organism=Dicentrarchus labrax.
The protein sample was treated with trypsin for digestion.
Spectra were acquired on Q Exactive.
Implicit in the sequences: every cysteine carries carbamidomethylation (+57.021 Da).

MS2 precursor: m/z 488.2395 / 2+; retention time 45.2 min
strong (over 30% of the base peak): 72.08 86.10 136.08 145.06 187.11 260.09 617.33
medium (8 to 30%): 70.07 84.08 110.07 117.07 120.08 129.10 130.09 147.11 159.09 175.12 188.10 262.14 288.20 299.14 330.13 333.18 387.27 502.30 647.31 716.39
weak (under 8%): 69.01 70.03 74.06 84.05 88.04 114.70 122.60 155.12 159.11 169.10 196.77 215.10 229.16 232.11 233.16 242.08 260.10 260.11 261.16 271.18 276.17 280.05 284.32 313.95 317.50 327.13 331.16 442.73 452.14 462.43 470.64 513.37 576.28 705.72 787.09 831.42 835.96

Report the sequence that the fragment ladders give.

For precursor m/z 488.2395 and charge 2+: neutral mass 974.464 Da.

y-ion series, C-terminus onward, starting at 19.018 (water plus a proton):
y1 175.12: +156.10 = R
y2 288.20: +113.08 = L/I
y3 387.27: +99.07 = V
y4 502.30: +115.03 = D
y5 617.33: +115.03 = D
y6 716.39: +99.06 = V
y7 831.42: +115.03 = D
Last y ion to MH+: 144.05 = a gap that fits G + S (order open)

Here is the b series, read from the N-terminus and starting from a proton (1.007):
b2 145.06: +144.05 = a gap that fits G + S (order open)
b3 260.09: +115.03 = D

Together the steps give {144.05}DVDDVLR, with each open stretch written as its mass. Any L could be I.

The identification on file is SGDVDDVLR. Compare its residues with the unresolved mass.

SG weighs 144.053, for the gap of 144.05.
The peptide's calculated mass is 974.467 Da.

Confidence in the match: 99%
Interpreted peaks: 617.33 is y(5), 260.09 is b(3), 72.08 is imm. V, 86.10 is imm. L/I, 145.06 is b(2), 187.11 is internal DV-CO, 117.07 is a(2), 387.27 is y(3), 502.30 is y(4), 175.12 is y(1), 288.20 is y(2), 716.39 is y(6), 330.13 is internal DVD, 215.10 is internal DV, 271.18 is y(2)-NH3, 88.04 is imm. D, 242.08 is b(3)-H2O, 831.42 is y(7)